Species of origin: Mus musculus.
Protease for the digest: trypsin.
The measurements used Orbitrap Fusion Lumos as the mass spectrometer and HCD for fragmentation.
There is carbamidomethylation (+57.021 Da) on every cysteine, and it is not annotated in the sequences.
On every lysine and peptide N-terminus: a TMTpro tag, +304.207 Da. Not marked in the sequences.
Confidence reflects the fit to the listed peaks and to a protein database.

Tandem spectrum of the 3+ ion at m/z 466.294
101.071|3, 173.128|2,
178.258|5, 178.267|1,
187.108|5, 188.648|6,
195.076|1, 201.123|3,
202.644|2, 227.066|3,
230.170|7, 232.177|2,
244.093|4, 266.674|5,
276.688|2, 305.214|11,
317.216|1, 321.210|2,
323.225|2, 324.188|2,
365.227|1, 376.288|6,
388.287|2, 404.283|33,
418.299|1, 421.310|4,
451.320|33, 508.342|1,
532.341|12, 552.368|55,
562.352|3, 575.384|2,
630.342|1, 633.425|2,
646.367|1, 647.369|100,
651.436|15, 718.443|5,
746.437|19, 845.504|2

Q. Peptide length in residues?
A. Length: 7 residues.

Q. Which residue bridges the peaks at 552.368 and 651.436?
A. Gap of 99.068 observed, consistent with residue mass 99.068 for valine (V).

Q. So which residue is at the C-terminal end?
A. K, lysine.

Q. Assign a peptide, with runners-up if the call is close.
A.
* VQDVVTK	firm

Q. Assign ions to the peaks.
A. Q immonium at 101.071, internal VT-CO at 173.128, internal VT at 201.123, internal QD at 244.093, y2 2+ at 276.688, intact tag at 305.214, y3-H2O 2+ at 317.216, a1 at 376.288, b1 at 404.283, y1 at 451.320, b2 at 532.341, y2 at 552.368, b3-NH3 at 630.342, y3-H2O at 633.425, b3 at 647.369, y3 at 651.436, a4 at 718.443, b4 at 746.437, b5 at 845.504